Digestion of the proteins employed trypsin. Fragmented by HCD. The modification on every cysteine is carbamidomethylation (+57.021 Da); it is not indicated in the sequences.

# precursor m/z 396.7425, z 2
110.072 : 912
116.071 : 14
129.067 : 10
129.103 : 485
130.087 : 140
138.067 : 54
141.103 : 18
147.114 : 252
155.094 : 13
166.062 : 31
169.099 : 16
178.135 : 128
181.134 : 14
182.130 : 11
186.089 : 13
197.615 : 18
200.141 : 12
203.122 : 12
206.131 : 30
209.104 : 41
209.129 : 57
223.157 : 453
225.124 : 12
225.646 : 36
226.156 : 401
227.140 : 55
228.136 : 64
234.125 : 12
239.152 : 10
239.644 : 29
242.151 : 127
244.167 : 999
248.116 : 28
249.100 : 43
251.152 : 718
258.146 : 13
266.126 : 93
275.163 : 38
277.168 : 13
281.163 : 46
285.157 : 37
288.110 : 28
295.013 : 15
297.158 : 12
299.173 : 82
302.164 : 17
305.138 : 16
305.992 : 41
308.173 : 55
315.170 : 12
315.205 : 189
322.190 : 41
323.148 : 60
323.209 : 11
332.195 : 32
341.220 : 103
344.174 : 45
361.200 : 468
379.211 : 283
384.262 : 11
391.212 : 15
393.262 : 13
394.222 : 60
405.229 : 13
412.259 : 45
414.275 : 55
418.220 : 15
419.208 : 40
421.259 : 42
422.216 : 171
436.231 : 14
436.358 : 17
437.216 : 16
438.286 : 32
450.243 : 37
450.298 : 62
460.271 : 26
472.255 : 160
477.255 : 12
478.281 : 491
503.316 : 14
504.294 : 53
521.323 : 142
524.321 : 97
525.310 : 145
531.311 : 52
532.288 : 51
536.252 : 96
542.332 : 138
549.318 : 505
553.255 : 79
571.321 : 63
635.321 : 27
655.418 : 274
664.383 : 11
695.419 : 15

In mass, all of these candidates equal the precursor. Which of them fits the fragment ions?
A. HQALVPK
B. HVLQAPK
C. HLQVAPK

C

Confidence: confident
Fragment matches:
imm. H 110.072
y1-H2O 129.103
y1-NH3 130.087
int(AP-CO) 141.103
y1 147.114
int(AP) 169.099
int(QV-CO) 200.141
a2 223.157
y2-H2O 226.156
y2-NH3 227.140
int(QV) 228.136
b4²⁺ 239.644
int(LQ) 242.151
y2 244.167
b2 251.152
b5²⁺ 275.163
int(QVA) 299.173
y3 315.205
int(LQV) 341.220
b3-H2O 361.200
b3 379.211
int(LQVA) 412.259
y4 414.275
b4-H2O 460.271
b4 478.281
a5 521.323
y5-NH3 525.310
b5-H2O 531.311
b5-NH3 532.288
y5 542.332
b5 549.318
y6 655.418